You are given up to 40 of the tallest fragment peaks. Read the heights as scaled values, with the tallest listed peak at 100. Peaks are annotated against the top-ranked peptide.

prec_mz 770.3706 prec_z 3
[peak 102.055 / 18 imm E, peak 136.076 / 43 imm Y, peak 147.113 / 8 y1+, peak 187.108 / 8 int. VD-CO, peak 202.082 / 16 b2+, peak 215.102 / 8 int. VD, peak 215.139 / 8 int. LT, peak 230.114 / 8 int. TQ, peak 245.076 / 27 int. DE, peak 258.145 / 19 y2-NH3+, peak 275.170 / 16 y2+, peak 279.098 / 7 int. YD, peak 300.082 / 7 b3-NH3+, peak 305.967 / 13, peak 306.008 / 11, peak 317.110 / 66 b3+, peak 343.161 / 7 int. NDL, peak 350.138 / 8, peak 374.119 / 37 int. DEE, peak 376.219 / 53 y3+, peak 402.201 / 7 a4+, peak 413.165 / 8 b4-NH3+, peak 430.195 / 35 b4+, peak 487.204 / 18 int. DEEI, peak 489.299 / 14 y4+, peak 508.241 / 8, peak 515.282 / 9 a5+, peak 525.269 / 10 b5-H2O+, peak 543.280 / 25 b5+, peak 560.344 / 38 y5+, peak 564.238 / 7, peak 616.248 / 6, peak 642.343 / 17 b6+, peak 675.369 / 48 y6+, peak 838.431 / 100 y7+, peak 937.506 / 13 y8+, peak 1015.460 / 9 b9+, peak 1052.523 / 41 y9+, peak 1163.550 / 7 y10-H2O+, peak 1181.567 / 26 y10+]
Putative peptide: SNDLLVDEEIEDVYDALTQK
Match probability: 0.99
Chemical formula: C99H157N23O40 | Mass error: -2.5 ppm | Matched intensity: 94% | Bonds covered: 16 of 19 | Source protein: 2-hydroxyacyl-CoA dehydratase (CD630_17490, Q186V7) | Position in protein: 277-296 | Observed mass: 2308.090 Da

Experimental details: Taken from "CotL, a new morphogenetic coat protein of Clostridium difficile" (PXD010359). The analysed material came from Clostridioides difficile 630. The sample: strain: 630; material: spores; extract: total spore proteins, urea 8 M. For digestion, trypsin was used. Instrument: Q Exactive HF; fragmentation: HCD.